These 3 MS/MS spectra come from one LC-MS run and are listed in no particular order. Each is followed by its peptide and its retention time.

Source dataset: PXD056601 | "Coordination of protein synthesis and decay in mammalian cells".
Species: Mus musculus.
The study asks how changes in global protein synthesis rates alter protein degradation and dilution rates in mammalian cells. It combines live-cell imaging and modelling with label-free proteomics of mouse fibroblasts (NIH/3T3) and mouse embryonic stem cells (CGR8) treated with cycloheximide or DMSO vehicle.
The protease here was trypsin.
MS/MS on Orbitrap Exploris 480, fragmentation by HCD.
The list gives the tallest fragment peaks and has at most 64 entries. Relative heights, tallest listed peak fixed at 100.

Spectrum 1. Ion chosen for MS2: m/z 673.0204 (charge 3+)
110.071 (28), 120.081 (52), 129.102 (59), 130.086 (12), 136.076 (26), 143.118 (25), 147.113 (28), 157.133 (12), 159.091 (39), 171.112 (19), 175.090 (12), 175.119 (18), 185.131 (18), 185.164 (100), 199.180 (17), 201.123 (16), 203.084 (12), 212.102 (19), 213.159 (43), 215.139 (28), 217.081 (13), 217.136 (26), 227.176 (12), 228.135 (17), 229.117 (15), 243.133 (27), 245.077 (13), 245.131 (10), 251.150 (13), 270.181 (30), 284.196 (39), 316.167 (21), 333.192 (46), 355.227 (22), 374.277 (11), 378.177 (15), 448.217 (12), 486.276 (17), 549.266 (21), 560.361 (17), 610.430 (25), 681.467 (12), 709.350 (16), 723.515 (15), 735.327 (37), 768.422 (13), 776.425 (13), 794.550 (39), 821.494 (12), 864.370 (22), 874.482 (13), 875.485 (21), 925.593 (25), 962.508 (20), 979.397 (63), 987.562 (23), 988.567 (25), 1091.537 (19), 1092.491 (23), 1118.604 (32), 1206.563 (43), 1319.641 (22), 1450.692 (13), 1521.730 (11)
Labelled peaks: {"129.102": "y1-18", "130.086": "y1-17", "147.113": "y1", "159.091": "imm(W)", "270.181": "internal-VLG", "284.196": "internal-LGI", "316.167": "y2-17", "333.192": "y2", "448.217": "y3", "549.266": "y4", "610.430": "b6", "723.515": "b7", "735.327": "y6", "776.425": "b15-18^2", "794.550": "b8", "864.370": "y7", "925.593": "b9", "979.397": "y8", "1092.491": "y9"}
Candidate sequences:
1) VKVLGILAMIDEGETDWK: 0.90
Eluted at 126.2 min

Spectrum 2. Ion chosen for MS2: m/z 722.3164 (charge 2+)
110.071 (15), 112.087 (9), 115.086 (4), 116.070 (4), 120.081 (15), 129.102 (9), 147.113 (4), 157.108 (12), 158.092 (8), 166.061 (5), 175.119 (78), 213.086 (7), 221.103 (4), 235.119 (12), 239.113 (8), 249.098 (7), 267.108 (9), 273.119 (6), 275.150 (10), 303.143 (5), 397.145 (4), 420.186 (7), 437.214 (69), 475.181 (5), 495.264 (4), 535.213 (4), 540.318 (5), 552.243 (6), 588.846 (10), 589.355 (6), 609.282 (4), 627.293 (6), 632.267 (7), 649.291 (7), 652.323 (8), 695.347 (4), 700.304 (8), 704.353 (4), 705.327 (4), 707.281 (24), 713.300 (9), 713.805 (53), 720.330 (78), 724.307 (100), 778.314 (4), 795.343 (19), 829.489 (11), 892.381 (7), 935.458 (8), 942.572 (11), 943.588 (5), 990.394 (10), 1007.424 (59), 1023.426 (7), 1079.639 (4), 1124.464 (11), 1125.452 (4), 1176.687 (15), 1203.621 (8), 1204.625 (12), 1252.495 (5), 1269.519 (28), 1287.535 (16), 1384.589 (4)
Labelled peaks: {"112.087": "imm(R-17)", "120.081": "imm(F)", "157.108": "y1-18", "158.092": "y1-17", "175.119": "y1", "213.086": "internal-PD", "273.119": "y2-17", "303.143": "b2-17", "420.186": "y3-17", "437.214": "y3", "475.181": "internal-PDFD", "535.213": "y4-17", "552.243": "y4", "609.282": "b5", "632.267": "y5-17", "649.291": "y5", "707.281": "b6-17", "713.805": "parent-17^2", "720.330": "y6", "724.307": "b6", "778.314": "b7-17", "795.343": "b7", "990.394": "b9-17", "1007.424": "b9", "1023.426": "y9", "1124.464": "y10", "1252.495": "b11-17", "1269.519": "b11", "1287.535": "y11"}
Candidate sequences:
1) RYTMGDAPDFDR: 0.99
Eluted at 68.2 min

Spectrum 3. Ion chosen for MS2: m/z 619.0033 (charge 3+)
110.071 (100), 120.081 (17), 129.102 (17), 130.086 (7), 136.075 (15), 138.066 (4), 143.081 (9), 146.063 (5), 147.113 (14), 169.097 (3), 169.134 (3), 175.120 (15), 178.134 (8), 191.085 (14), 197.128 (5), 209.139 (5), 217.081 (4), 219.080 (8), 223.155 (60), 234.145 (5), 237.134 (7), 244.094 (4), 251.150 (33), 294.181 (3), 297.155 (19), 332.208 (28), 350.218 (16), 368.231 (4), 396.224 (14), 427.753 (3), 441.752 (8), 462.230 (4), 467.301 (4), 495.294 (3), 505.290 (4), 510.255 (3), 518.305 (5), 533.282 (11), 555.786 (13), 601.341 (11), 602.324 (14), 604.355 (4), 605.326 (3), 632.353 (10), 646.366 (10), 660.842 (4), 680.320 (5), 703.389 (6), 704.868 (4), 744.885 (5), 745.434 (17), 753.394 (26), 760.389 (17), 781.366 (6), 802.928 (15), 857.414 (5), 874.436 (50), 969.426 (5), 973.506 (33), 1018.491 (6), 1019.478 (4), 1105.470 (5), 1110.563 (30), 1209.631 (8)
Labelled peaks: {"110.071": "imm(H)", "169.097": "internal-PA", "169.134": "internal-VP-28", "175.120": "y1", "197.128": "internal-VP", "209.139": "internal-VH-28", "217.081": "internal-SE", "223.155": "a2", "237.134": "internal-VH", "251.150": "b2", "297.155": "internal-PAQ", "332.208": "b3-18", "350.218": "b3", "396.224": "internal-VPAQ", "441.752": "b8^2", "462.230": "y4", "518.305": "b5", "533.282": "internal-PAQVH", "555.786": "y11^2", "605.326": "b12^2", "632.353": "internal-PAQVHV", "646.366": "b6", "660.842": "y13-17^2", "704.868": "y14^2", "744.885": "y15-17^2", "745.434": "b7", "753.394": "y15^2", "760.389": "y8", "802.928": "y16^2", "857.414": "y9-17", "874.436": "y9", "973.506": "y10", "1110.563": "y11"}
Candidate sequences:
1) HIVPAQVHVNGGALASER: 0.99
Eluted at 66.5 min